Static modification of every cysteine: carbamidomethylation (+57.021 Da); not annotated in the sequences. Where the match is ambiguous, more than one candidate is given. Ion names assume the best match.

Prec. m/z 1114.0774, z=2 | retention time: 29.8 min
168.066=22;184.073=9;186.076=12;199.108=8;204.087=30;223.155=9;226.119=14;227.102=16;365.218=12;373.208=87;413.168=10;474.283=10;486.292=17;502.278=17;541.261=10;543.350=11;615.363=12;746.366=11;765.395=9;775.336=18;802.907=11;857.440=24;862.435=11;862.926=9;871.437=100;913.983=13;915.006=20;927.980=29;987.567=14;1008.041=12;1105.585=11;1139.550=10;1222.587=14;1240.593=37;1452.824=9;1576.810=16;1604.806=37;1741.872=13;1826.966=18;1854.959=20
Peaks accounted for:
y3: 373.208
y4: 486.292
y9: 987.567
y14: 1452.824
y17++: 915.006
y19++: 1008.041
b7: 775.336
b11: 1139.550
b12: 1240.593
b15++: 746.366
b16: 1604.806
b16++: 802.907
b17: 1741.872
b17++: 871.437
b18: 1854.959
b18++: 927.980
b12-H2O: 1222.587
b17-H2O++: 862.435
b17-NH3++: 862.926
a16: 1576.810
a18: 1826.966
internal TP: 199.108
internal PE: 227.102
internal PPVA: 365.218
internal PPGIH: 502.278
internal PPGIHI: 615.363
Top hit: PDADGYRPPVATPPGIHIPEK
Certainty: highly likely, 90%
PTMs: none
Formula: C101H155N27O30
Calculated monoisotopic mass: 2226.1433 Da
Error: -1.4 ppm
Share of listed intensity explained: 75%
Bond coverage: 9 of 20
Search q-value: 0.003
Observed mass: 2226.140 Da
Specificity: one end was not made by the enzyme
Order taken from the database: P1-D2, A3-D4, G5-R7, P8-A11, P13-G15, P19-K21

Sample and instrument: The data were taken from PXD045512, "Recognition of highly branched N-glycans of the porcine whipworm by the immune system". The sample is from Trichuris suis. Peptides were generated by digestion with trypsin. Spectra were acquired on Q Exactive.